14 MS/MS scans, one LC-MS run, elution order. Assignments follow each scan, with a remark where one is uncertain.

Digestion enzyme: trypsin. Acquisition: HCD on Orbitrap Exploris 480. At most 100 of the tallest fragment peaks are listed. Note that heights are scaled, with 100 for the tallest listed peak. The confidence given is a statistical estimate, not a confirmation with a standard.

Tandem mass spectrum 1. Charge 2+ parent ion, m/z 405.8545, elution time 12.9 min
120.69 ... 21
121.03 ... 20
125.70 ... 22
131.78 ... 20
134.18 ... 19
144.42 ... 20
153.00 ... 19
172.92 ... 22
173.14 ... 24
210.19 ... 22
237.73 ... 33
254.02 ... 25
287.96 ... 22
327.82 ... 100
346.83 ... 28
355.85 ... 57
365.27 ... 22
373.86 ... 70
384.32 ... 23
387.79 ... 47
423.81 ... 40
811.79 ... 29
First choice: not identified
Neutral mass: 809.694 Da

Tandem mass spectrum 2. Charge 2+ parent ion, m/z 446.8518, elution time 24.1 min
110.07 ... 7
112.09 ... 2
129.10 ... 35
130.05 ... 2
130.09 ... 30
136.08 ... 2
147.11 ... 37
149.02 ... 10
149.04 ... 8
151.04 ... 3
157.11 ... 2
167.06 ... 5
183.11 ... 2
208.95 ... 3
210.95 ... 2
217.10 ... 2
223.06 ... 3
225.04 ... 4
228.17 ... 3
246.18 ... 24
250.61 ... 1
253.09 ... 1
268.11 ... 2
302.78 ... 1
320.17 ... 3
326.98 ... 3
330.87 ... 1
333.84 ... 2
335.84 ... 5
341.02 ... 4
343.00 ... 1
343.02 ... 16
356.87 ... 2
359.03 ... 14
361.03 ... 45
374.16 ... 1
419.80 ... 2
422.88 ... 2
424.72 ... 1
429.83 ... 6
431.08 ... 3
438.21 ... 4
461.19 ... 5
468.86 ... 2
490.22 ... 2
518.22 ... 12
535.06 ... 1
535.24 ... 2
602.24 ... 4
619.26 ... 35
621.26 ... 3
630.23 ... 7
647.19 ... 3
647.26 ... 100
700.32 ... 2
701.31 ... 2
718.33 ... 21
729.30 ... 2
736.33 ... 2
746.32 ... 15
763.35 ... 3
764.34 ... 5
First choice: none found
Neutral mass: 891.689 Da

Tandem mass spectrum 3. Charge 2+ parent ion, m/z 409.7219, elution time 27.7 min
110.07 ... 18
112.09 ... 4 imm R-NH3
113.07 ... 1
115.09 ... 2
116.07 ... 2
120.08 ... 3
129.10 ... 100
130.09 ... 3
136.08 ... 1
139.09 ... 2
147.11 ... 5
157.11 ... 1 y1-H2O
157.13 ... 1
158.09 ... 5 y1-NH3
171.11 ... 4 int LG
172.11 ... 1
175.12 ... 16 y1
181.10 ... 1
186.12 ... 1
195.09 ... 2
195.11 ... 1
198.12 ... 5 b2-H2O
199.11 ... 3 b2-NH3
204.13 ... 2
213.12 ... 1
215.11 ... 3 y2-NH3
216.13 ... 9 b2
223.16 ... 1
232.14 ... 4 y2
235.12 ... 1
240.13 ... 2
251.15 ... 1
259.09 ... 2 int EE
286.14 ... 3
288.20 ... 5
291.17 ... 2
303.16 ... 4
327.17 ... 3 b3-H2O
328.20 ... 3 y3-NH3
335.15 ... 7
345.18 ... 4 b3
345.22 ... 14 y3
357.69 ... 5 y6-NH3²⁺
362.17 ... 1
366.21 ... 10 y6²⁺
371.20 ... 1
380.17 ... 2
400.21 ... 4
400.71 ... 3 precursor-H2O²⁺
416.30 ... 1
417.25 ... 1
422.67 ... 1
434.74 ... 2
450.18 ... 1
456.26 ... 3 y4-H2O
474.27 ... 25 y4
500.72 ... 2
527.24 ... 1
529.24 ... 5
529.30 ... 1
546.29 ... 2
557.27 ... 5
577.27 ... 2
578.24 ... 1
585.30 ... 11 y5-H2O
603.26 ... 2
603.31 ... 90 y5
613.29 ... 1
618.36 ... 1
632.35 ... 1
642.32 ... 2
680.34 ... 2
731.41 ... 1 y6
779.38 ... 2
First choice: SKEELGR 98%
Mass error: -0.2 ppm; Explained intensity: 51%; Backbone bonds with an ion: 6 of 6; Neutral mass: 817.429 Da

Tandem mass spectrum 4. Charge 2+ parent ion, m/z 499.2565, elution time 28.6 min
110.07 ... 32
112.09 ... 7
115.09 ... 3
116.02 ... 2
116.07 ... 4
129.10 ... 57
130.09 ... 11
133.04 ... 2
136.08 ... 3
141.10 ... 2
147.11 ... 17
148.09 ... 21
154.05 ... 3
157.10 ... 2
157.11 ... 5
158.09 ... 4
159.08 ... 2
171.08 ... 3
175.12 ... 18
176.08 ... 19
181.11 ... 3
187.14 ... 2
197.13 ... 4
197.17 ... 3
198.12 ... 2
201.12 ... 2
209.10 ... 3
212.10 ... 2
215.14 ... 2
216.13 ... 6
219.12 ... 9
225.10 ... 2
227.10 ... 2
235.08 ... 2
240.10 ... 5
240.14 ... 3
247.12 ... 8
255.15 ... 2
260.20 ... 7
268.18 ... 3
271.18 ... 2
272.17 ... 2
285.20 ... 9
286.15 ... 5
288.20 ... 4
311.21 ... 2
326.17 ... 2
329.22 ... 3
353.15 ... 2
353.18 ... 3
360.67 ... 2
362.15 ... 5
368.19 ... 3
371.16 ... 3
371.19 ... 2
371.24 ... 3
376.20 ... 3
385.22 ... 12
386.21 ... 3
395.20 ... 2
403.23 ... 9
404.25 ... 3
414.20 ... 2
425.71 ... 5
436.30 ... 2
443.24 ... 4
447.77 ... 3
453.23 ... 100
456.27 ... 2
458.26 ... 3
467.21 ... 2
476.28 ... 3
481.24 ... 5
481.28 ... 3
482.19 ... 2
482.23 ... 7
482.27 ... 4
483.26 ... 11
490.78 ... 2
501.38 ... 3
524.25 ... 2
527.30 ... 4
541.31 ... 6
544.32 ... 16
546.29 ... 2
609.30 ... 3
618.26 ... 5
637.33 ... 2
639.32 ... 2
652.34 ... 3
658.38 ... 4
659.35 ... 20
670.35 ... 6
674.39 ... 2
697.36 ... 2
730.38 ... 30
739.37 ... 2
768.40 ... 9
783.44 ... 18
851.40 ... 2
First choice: no reliable match
Neutral mass: 996.498 Da

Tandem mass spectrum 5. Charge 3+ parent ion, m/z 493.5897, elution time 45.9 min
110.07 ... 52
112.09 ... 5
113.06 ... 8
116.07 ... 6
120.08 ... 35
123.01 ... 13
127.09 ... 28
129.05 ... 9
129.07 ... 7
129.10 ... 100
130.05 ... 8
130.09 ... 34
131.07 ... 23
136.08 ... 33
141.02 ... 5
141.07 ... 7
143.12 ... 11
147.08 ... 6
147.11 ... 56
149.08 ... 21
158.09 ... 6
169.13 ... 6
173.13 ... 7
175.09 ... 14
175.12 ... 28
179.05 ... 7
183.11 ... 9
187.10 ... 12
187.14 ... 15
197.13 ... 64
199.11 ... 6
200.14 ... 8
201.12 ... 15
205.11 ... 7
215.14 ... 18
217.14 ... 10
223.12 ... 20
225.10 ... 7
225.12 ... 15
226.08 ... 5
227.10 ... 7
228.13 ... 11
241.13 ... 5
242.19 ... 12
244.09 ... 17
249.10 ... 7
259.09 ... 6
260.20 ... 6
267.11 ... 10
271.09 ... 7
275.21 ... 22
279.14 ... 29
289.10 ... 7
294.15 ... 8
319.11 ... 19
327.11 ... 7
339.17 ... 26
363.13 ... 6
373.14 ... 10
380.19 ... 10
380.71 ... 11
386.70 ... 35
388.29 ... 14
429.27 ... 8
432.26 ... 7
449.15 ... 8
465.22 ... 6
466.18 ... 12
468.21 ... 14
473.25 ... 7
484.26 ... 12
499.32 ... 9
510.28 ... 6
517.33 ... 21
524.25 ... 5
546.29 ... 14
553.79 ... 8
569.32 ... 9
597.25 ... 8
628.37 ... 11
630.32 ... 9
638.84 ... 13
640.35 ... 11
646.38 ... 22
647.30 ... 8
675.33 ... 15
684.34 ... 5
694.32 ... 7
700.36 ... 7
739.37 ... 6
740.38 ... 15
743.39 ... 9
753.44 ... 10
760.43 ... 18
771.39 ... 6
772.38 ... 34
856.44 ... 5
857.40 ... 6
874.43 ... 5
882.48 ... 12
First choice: unknown
Neutral mass: 1477.747 Da

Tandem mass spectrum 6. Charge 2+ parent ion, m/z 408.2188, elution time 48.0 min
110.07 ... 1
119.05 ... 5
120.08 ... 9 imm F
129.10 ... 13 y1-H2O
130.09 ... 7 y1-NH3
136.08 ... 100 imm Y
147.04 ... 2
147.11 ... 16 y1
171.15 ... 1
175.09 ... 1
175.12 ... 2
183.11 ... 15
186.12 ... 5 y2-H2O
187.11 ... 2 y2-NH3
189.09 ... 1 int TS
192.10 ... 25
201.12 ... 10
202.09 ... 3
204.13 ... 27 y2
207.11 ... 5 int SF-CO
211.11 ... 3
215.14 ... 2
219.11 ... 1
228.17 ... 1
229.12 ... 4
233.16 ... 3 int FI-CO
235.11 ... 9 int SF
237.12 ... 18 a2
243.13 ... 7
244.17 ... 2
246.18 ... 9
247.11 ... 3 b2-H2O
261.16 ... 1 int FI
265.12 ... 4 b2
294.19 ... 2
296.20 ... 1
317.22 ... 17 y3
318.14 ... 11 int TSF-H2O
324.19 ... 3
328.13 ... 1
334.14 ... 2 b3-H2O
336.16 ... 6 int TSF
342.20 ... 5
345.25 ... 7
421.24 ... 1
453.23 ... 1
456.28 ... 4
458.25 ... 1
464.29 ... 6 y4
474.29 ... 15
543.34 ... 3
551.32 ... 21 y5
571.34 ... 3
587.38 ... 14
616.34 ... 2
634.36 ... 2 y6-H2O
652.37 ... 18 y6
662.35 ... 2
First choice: YTSFIGK 95%
Mass error: +0.7 ppm; Explained intensity: 66%; Backbone bonds with an ion: 6 of 6; Neutral mass: 814.423 Da

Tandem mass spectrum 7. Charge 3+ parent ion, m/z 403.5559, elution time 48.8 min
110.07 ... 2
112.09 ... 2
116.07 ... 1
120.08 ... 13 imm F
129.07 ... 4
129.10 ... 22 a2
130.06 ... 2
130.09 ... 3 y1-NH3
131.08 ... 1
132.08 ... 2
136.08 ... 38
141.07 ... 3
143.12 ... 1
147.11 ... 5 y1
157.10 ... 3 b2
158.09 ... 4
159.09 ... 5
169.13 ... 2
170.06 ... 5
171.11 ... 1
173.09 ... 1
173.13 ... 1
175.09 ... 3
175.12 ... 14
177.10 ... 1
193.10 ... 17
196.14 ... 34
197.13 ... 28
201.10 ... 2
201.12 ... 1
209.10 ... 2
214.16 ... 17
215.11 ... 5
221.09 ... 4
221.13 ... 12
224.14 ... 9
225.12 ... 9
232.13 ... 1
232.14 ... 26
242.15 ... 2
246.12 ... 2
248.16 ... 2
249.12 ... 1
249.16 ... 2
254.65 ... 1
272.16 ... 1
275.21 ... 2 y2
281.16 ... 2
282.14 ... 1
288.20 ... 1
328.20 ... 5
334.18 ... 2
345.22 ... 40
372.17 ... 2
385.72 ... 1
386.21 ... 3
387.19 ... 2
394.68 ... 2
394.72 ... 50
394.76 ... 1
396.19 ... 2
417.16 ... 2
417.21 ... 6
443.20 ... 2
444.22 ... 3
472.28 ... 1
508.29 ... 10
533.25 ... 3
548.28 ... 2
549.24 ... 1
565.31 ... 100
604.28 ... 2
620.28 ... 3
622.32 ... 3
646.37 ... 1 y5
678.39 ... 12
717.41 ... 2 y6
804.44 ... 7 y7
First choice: GVTFSAEELKK 70%
Neutral mass: 1207.646 Da

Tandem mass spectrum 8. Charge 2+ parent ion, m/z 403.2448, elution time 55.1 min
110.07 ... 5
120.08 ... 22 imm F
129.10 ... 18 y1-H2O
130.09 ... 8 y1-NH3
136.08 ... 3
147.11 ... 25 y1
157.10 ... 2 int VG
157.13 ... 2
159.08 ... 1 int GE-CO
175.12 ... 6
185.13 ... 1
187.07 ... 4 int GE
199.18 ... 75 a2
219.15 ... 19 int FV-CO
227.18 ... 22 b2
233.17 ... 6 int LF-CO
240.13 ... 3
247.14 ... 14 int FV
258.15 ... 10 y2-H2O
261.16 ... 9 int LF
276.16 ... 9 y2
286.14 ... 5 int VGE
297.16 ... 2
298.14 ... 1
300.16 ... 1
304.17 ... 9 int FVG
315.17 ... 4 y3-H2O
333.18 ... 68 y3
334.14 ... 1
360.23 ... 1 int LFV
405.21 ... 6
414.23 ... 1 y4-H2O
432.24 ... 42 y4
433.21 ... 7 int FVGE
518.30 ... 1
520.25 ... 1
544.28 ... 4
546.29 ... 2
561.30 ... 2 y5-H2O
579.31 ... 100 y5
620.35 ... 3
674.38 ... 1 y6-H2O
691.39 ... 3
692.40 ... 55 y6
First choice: ILFVGEK 95%
Mass error: +0.6 ppm; Explained intensity: 92%; Backbone bonds with an ion: 6 of 6; Neutral mass: 804.475 Da

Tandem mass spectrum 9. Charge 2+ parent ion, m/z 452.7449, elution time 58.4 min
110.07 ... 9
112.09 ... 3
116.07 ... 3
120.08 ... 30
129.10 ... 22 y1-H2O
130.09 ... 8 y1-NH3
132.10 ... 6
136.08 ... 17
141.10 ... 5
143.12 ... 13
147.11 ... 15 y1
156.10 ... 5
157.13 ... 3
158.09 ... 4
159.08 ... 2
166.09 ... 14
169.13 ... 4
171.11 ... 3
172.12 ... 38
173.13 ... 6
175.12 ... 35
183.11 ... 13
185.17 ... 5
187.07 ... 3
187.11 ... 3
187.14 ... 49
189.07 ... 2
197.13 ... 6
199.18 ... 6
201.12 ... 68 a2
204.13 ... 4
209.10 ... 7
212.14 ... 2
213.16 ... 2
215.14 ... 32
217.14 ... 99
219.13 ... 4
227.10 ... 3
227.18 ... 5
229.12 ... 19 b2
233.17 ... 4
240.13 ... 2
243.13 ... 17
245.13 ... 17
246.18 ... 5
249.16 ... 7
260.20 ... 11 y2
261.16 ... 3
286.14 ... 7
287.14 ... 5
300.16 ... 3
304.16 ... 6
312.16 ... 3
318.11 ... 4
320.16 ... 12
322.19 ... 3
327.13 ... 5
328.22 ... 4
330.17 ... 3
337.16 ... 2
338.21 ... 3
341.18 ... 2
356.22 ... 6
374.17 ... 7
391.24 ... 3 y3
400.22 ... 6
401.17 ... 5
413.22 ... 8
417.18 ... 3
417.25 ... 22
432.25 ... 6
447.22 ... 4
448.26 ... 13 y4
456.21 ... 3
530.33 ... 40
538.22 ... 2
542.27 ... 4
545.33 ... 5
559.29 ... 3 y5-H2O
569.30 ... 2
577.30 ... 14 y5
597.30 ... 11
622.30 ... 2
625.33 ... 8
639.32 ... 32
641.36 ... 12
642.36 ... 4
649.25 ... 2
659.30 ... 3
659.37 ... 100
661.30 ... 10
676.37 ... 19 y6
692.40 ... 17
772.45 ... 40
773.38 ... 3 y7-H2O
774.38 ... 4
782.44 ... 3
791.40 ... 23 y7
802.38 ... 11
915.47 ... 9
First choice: LDVEGMLK 99%
Mass error: +1.9 ppm; Explained intensity: 19%; Backbone bonds with an ion: 7 of 7; Neutral mass: 903.475 Da

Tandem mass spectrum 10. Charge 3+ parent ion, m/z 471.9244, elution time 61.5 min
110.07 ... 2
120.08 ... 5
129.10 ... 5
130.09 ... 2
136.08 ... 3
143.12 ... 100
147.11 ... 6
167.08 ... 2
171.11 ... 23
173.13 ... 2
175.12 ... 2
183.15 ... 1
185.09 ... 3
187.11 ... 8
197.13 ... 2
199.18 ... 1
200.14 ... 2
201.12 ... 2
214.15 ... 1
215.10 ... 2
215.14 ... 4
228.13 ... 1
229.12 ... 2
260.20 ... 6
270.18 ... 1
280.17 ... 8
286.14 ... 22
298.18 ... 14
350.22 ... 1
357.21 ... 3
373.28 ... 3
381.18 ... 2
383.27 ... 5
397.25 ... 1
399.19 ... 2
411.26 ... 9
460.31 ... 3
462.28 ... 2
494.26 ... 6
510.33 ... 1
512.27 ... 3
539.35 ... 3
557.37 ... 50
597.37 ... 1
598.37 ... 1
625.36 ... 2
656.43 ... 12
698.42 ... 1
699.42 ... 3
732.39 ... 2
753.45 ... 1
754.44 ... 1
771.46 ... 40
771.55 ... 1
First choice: unknown
Neutral mass: 1412.751 Da

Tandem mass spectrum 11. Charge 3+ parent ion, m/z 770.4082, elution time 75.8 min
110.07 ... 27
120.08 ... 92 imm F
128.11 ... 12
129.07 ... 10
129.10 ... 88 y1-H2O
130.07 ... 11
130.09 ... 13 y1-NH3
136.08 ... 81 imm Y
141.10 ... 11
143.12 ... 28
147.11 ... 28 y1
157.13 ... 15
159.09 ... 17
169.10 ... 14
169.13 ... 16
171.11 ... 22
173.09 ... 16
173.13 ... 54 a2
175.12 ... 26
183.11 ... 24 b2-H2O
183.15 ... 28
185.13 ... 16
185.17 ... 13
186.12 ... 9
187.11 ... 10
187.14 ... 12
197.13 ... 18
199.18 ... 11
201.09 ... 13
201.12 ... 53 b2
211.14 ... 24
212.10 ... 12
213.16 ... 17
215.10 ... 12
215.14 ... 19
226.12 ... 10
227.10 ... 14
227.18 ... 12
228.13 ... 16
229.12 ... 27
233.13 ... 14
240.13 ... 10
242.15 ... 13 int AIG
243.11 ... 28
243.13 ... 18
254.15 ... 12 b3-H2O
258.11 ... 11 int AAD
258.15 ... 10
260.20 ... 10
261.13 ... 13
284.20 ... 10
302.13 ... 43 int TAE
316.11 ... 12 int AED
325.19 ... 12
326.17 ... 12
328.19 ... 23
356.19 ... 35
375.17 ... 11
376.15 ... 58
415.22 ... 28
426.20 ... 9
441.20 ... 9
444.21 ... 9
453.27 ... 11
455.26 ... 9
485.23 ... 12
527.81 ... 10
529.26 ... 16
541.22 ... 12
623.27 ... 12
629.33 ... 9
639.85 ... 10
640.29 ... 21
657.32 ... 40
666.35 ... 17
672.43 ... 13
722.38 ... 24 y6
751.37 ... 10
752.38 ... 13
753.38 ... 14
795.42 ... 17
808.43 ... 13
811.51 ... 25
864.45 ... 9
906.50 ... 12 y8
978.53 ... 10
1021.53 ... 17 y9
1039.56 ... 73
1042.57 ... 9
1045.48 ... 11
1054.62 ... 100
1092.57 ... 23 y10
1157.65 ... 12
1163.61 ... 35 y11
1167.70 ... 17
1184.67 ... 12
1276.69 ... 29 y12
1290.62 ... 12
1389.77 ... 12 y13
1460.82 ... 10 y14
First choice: VTAEDVYAAILAADAIGENFKK 90%
Mass error: +3.3 ppm; Explained intensity: 33%; Backbone bonds with an ion: 10 of 21; Neutral mass: 2308.203 Da

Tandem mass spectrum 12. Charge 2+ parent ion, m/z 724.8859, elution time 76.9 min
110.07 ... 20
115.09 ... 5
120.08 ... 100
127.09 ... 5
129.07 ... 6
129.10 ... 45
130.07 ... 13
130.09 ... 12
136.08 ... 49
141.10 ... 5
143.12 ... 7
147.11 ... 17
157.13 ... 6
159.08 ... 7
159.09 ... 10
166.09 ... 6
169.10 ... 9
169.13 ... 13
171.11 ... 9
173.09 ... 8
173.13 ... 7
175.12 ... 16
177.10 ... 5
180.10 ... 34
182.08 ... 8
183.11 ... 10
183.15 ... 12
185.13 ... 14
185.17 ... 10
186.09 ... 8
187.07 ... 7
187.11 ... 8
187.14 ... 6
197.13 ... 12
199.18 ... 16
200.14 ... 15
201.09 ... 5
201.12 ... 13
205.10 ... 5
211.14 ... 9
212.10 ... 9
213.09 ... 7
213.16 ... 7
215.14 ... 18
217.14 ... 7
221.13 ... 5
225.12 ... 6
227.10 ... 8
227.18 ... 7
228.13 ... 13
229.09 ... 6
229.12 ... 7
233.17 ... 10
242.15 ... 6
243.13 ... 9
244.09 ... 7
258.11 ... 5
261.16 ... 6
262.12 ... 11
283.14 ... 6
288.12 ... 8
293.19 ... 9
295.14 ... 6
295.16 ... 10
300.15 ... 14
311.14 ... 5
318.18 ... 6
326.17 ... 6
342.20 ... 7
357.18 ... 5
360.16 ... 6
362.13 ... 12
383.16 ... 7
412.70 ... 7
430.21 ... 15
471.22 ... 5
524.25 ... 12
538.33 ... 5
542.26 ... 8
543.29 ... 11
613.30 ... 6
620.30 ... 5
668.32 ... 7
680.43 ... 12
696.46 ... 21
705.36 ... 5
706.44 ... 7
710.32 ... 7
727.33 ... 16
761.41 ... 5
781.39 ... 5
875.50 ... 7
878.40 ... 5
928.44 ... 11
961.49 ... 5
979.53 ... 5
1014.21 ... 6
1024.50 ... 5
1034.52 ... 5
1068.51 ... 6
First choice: no peptide assigned
Neutral mass: 1447.757 Da

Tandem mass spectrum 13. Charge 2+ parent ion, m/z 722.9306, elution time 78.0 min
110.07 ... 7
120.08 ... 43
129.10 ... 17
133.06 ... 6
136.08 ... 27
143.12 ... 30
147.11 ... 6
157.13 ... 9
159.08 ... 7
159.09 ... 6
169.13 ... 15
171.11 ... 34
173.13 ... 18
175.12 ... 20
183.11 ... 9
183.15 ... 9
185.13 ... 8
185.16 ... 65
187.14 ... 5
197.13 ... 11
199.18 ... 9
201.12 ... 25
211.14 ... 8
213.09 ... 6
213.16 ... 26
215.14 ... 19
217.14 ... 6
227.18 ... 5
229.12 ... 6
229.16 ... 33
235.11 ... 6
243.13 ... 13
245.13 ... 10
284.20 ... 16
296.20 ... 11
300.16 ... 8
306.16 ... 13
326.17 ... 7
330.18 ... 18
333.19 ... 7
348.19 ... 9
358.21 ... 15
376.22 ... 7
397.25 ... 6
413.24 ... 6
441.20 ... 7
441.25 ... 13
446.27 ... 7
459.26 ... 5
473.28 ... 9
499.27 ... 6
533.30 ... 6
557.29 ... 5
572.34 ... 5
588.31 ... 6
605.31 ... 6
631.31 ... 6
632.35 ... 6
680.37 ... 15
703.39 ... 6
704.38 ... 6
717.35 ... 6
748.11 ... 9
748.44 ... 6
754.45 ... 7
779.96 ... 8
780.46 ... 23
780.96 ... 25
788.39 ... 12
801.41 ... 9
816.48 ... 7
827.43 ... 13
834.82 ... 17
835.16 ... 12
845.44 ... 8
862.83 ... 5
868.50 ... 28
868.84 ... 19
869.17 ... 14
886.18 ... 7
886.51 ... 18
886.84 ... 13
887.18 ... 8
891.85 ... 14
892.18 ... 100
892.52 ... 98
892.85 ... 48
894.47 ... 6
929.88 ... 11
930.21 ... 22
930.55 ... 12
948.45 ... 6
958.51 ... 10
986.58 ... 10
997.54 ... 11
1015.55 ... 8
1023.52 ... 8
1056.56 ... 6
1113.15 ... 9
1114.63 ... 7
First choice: no reliable match
Neutral mass: 1443.847 Da

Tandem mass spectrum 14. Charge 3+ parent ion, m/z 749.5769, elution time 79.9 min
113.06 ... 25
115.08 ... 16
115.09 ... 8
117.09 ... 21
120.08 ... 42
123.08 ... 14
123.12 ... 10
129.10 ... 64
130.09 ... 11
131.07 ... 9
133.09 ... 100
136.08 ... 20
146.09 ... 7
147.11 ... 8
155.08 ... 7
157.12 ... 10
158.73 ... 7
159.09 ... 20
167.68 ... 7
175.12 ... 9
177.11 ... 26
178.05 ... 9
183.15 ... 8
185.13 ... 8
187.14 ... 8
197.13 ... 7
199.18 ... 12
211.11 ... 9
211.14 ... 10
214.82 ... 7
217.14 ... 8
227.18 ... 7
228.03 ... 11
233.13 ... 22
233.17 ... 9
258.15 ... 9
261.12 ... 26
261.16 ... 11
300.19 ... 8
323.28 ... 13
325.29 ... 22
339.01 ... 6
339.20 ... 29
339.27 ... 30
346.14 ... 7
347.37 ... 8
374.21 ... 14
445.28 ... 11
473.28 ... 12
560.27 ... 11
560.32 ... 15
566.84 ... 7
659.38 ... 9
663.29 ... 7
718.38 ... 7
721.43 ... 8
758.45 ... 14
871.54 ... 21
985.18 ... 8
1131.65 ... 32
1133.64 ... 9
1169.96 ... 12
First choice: unidentified
Neutral mass: 2245.709 Da